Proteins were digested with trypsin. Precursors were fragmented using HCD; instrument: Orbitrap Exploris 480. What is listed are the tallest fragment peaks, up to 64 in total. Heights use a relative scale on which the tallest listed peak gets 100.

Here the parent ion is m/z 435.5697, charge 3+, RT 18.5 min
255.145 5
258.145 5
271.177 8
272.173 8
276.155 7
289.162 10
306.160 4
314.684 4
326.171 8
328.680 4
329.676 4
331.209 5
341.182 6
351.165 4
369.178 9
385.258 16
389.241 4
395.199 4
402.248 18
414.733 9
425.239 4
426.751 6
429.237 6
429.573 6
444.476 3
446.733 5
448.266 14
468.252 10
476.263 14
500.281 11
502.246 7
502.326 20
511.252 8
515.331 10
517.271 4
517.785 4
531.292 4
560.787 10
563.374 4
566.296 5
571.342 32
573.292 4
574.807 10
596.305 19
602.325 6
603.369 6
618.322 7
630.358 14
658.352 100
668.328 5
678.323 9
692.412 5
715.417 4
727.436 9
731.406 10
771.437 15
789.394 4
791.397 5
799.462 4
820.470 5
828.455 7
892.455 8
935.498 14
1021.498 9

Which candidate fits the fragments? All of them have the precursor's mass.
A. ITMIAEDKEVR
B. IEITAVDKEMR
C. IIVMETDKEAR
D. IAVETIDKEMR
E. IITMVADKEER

(D)

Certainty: highly likely
What each peak is: [(306.160, "y2"), (446.733, "y7++"), (502.246, "y8-H2O++"), (511.252, "y8++"), (560.787, "y9++"), (596.305, "y10++"), (678.323, "y5"), (892.455, "y7"), (1021.498, "y8")]